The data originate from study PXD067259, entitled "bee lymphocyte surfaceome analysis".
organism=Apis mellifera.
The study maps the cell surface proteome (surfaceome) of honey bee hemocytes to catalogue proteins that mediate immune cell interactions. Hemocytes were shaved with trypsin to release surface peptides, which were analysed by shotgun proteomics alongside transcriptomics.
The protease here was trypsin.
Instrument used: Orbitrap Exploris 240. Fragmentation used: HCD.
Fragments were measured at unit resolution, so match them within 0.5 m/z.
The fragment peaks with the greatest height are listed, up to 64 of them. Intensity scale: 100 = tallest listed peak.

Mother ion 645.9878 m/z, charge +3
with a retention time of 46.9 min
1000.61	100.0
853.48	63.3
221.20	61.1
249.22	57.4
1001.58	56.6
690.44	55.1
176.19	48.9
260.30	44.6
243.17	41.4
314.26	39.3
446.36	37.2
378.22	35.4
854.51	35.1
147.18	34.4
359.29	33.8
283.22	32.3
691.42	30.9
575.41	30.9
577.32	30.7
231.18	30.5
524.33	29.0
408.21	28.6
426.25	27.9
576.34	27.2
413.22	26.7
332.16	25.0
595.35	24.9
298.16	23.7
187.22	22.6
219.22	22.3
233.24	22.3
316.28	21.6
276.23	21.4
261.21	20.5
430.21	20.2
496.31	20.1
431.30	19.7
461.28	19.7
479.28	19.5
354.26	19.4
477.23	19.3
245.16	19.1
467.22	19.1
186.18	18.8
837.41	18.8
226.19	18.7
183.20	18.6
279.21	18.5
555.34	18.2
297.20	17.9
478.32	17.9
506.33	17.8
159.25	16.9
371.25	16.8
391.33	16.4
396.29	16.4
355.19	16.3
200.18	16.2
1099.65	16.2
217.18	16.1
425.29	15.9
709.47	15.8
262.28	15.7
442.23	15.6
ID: FTFAGANQVFYDESVIK [near certain, 99%]
Theoretical neutral mass: 1934.9414 Da; Precursor mass error: +0.1 ppm; Explained intensity: 51%; Backbone bonds with an ion: 15 of 16; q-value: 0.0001; Protein match: ATP synthase F(1) complex subunit delta, mitochondrial (552682, A0A7M7LK79); Position in protein: 33-49; Taxon: Apis mellifera; Neutral mass: 1934.942 Da; Order not fixed by the main ion series: F1-T2
Fragment annotation:
147.18 → y1
221.20 → a2
231.18 → b2-H2O
249.22 → b2
260.30 → y2
359.29 → y3
378.22 → b3-H2O
396.29 → b3
446.36 → y4
467.22 → b4
496.31 → a5
506.33 → b5-H2O
524.33 → b5
575.41 → y5
577.32 → b6-H2O
595.35 → b6
690.44 → y6
691.42 → y6 13C
709.47 → b7
837.41 → b8
853.48 → y7
854.51 → y7 13C
1000.61 → y8
1001.58 → y8 13C
1099.65 → y9